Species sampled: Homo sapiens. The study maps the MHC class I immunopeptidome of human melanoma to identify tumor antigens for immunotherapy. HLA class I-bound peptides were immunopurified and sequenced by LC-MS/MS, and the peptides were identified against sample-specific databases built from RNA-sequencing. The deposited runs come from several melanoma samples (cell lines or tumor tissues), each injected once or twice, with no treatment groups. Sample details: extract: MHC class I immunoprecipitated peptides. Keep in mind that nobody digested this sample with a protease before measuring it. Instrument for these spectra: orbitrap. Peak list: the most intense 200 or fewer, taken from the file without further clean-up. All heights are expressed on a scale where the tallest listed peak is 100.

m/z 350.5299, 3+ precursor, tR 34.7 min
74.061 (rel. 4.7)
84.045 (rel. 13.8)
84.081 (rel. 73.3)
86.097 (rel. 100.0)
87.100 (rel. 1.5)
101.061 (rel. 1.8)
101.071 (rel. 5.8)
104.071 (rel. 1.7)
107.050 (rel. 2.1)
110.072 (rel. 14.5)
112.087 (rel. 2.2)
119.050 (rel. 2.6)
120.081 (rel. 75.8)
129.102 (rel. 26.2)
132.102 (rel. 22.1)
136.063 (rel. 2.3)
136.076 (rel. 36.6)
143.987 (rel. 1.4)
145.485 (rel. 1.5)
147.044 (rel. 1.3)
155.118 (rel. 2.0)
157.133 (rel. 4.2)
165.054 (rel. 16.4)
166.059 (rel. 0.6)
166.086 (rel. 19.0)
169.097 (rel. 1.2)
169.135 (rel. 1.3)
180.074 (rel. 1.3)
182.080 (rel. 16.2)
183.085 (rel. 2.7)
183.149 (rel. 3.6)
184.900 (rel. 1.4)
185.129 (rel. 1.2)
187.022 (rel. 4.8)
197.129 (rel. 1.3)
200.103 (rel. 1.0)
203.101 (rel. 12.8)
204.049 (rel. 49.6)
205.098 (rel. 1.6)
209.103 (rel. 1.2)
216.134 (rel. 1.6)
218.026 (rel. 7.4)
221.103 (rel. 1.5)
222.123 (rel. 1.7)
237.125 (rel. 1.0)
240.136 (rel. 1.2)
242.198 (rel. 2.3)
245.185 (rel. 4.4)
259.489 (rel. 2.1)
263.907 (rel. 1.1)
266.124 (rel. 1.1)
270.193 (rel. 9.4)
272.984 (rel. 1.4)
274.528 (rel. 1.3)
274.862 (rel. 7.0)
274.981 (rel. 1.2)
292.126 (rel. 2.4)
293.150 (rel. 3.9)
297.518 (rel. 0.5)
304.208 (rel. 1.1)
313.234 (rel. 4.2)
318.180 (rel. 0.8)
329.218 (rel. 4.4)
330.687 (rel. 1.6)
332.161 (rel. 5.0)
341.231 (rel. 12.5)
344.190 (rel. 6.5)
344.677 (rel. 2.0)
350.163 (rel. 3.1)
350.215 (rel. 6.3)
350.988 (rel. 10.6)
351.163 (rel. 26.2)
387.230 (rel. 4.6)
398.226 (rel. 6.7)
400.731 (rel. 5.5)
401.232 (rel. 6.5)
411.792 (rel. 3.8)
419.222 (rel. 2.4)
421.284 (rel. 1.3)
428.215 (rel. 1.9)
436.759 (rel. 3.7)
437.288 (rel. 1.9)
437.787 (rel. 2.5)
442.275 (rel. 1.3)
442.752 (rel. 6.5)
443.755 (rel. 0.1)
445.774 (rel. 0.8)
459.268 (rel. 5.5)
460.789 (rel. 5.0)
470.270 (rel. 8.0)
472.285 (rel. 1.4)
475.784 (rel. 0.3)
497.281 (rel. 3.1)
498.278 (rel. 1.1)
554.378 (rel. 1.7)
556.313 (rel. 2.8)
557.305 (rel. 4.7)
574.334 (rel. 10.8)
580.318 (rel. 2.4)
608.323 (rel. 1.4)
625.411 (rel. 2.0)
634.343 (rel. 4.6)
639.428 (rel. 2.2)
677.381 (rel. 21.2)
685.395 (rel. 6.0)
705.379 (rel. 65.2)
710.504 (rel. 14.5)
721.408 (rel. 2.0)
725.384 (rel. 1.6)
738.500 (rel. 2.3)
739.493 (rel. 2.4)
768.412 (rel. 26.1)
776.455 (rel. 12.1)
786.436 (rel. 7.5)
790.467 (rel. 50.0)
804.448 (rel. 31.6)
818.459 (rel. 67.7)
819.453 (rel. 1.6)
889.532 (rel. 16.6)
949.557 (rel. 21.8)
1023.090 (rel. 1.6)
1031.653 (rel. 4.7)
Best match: RLAESKQAF (99%)
PTMs: none | Elemental formula: C46H76N14O14 | Error: +1.3 ppm | Intensity explained: 31% | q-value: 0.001 | Protein match: ADP-ribosylation factor-related protein 1 (ARFRP1, Q13795) | Protein's organism: Homo sapiens | Precursor neutral mass: 1048.568 Da
Matched peaks: 86.097 (imm L/I) | 120.081 (imm F) | 84.081 (imm K-NH3) | 166.086 (y_1) | 84.045 (imm E-H2O) | 341.231 (b_3) | 270.193 (b_2) | 470.270 (b_4) | 398.226 (b_7-H2O++) | 442.752 (b_8++) | 685.395 (b_6) | 101.071 (imm Q) | 557.305 (b_5) | 313.234 (a_3) | 580.318 (y_5) | 242.198 (a_2) | 112.087 (imm R-NH3) | 87.100 (imm L/I M+1) | 442.275 (a_4) | 237.125 (y_2)